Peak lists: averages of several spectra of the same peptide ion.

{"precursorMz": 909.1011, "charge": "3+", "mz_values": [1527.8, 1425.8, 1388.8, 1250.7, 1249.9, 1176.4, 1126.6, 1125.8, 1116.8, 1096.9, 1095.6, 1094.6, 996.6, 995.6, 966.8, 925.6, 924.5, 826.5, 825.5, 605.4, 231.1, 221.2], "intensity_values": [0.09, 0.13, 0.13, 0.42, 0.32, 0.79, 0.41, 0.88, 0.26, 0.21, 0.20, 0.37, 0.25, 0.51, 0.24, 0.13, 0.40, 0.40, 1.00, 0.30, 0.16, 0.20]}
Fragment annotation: y6 = 605.4, y8 = 825.5, y9 = 924.5, y10 = 995.6, y11 = 1094.6, y13 = 1250.7, y19^2+ = 966.8, y21^2+ = 1096.9, y22^2+ = 1125.8, y23^2+ = 1176.4, y24^2+ = 1249.9, y22-H2O^2+ = 1116.8, y8 13C = 826.5, y9 13C = 925.6, y11 13C = 1095.6
Proposed peptide: AGVFTGTC[Carbamidomethyl]TTNLDHGVVAVGYGTENGK
Probability correct: 0.90
Mods: carbamidomethylation on C8
Chemical formula: C116H181N33O41S
Calculated mass: 2724.2813 Da
Explained intensity: 82%

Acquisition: Sample source (organism): Zea mays. For these spectra the fragmentation method was HCD. Fragments were measured at unit resolution, so match them within 0.5 m/z.